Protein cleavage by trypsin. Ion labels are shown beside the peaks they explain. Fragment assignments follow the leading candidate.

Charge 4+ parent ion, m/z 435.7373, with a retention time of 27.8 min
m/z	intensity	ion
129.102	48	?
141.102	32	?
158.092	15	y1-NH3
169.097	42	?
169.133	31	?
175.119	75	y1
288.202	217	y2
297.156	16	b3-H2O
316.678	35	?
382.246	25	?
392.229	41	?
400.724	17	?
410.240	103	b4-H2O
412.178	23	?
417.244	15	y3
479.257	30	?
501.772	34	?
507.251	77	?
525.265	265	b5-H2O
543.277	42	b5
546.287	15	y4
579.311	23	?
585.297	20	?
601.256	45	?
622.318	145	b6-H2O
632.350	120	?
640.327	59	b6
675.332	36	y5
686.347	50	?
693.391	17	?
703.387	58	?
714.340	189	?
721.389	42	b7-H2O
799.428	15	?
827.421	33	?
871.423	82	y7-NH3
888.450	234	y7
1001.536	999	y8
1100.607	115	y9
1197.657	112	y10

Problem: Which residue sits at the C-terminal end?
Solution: Arginine, i.e. R.

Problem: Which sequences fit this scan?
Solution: EGKIDPVIGREEEIR
ID confidence: near certain

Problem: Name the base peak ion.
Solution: m/z 1001.536: y8, the last 8 residues (IGREEEIR), charge 1+.